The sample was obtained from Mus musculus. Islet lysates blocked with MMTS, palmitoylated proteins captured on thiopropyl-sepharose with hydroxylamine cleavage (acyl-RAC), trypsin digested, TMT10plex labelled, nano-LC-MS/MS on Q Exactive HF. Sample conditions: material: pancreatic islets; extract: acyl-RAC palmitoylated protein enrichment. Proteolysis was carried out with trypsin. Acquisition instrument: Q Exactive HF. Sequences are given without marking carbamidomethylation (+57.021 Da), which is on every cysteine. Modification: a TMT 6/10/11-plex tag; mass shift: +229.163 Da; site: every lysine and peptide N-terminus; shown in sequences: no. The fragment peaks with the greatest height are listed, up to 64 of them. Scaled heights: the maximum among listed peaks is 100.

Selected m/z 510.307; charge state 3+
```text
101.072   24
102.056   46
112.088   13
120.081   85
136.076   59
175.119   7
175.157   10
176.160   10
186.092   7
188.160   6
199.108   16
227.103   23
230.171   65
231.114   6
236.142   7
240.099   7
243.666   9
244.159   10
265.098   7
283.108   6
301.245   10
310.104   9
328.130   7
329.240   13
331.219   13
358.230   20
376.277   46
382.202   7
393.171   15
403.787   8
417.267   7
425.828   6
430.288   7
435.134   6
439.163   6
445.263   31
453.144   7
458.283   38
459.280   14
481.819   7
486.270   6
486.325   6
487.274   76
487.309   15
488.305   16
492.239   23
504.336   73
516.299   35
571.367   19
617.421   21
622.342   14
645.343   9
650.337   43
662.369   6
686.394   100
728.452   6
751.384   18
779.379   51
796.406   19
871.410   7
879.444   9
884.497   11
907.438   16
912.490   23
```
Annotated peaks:
376.28,y1
504.34,y2
617.42,y3
329.24,b1
458.28,b2
571.37,b3
686.39,b4
912.49,b6
486.33,y2-H2O
487.31,y2-NH3
244.16,y2-NH3²⁺
728.45,y4-H2O
301.25,a1
430.29,a2
884.50,a6
101.07,imm. Q
102.06,imm. E
230.17,tag ion
Top candidate: VELDPEIQK
Certainty: 50%
Next best: VEIDPEIQK (confidence 50%)
Leucine and isoleucine cannot be told apart here.